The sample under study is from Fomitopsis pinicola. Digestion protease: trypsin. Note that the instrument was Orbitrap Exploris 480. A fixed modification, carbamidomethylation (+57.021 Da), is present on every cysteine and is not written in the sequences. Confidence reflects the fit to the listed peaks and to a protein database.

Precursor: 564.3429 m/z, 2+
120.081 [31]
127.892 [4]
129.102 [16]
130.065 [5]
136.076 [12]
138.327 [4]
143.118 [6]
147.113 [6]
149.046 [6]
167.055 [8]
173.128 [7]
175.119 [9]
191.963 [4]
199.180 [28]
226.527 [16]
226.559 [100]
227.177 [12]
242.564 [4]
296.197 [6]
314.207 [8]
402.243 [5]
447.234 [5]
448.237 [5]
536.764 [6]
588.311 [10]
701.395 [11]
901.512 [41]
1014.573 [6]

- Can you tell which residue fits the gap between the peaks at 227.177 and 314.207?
  With a residue mass of 87.032, serine (S) matches the gap of 87.030.

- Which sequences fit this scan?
  1) IISLLADNIR, confident, 99%

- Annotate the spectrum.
  175.119 [y1], 199.180 [a2], 227.177 [b2], 296.197 [b3-H2O], 314.207 [b3], 402.243 [y3], 588.311 [y5], 701.395 [y6], 901.512 [y8]

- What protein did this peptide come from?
  Nucleoporin (FOMPIDRAFT_98858, S8EKM3, Fomitopsis schrenkii), residues 276 to 285.